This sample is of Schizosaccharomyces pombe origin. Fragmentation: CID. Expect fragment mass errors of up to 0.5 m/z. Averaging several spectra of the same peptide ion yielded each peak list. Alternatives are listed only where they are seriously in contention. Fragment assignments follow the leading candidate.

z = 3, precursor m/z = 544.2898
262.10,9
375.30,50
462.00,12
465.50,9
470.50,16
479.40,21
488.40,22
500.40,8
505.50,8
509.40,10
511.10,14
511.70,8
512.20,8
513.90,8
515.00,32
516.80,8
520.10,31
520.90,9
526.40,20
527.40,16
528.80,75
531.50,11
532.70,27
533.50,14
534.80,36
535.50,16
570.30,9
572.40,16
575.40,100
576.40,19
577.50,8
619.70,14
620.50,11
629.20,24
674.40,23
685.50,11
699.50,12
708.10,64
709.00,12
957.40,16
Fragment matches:
y(2) 262.10
y(3) 375.30
y(4) 488.40
y(5) 575.40
y(6) 674.40
y(12)^2 708.10
b(8) 957.40
b(8)^2 479.40
b(9)^2 528.80
b(10)^2 572.40
b(11)^2 629.20
b(12)^2 685.50
y(5)+i 576.40
Best hit: SENFHTQLVSLISR
Probability: 0.99
PTMs: none
Formula: C71H115N21O23
Calculated monoisotopic mass: 1629.8475 Da
Explained intensity: 54%
Backbone bonds with an ion: 6 of 13
Stretches of unproven order: S1-E2, N3-L8, S13-R14